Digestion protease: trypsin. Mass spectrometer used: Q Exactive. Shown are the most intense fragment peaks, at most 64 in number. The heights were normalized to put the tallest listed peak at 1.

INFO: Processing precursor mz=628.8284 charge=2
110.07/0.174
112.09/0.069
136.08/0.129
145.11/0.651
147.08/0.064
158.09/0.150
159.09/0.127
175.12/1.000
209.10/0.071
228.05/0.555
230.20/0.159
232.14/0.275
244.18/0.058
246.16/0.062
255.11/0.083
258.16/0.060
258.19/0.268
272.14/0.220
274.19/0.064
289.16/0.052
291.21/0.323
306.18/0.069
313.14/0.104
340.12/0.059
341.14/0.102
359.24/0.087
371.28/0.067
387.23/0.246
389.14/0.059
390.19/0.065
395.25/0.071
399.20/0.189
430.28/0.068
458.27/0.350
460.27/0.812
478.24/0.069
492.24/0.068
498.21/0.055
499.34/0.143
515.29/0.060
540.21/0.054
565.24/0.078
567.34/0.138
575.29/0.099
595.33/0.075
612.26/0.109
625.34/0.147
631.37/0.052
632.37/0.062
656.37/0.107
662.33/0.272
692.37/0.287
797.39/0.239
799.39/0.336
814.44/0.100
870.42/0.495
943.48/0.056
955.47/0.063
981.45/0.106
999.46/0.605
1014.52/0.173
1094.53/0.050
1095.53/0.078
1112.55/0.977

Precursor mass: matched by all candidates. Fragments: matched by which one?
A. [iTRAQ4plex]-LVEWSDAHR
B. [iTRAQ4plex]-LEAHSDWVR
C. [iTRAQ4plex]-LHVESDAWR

[iTRAQ4plex]-LEAHSDWVR, choice B. Matched b and y ions per candidate: 3 for A, 15 for B and 4 for C.

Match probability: 99%
Ion assignments: y1 at 175.12; y2 at 274.19; y3 at 460.27; y4 at 575.29; y5 at 662.33; y6 at 799.39; y7 at 870.42; y8 at 999.46; b1 at 258.19; b2 at 387.23; b3 at 458.27; b4 at 595.33; b6 at 797.39; b6^2 at 399.20; b7^2 at 492.24; y1-17 at 158.09; y8-18 at 981.45; b4-18^2 at 289.16; b6-18^2 at 390.19; a1 at 230.20; a2 at 359.24; a3 at 430.28; a4 at 567.34; internal AH at 209.10; internal HSD at 340.12; internal SDW at 389.14; imm(H) at 110.07; imm(R-17) at 112.09; imm(W) at 159.09; tag ion at 145.11